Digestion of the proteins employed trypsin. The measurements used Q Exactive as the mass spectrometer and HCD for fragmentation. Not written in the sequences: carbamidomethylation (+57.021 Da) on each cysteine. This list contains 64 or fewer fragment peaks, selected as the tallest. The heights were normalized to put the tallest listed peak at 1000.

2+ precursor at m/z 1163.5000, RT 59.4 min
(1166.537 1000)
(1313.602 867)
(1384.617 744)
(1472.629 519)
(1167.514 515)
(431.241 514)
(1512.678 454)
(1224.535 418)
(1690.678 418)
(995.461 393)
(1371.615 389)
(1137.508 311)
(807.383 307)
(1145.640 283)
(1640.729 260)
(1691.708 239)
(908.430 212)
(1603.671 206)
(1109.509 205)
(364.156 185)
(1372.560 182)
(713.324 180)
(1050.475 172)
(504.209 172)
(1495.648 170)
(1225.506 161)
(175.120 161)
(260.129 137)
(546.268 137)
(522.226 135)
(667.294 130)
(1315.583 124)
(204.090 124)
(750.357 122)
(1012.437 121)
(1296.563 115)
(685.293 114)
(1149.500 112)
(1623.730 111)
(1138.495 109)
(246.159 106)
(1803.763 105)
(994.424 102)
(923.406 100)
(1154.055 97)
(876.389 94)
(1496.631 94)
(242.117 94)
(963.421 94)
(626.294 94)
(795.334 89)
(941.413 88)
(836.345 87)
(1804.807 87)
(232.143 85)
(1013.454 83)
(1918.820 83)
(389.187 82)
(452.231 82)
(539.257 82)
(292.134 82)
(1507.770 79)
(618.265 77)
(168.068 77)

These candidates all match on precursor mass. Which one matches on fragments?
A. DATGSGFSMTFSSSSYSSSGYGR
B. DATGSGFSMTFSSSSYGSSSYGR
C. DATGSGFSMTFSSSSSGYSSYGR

Pick A, DATGSGFSMTFSSSSYSSSGYGR.

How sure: 99%
Identified fragments: 175.12 is y1; 232.14 is y2; 452.23 is y4; 539.26 is y5; 626.29 is y6; 713.32 is y7; 876.39 is y8; 963.42 is y9; 1224.54 is y12; 1472.63 is y14; 1603.67 is y15; 1690.68 is y16; 522.23 is y5-NH3; 260.13 is a3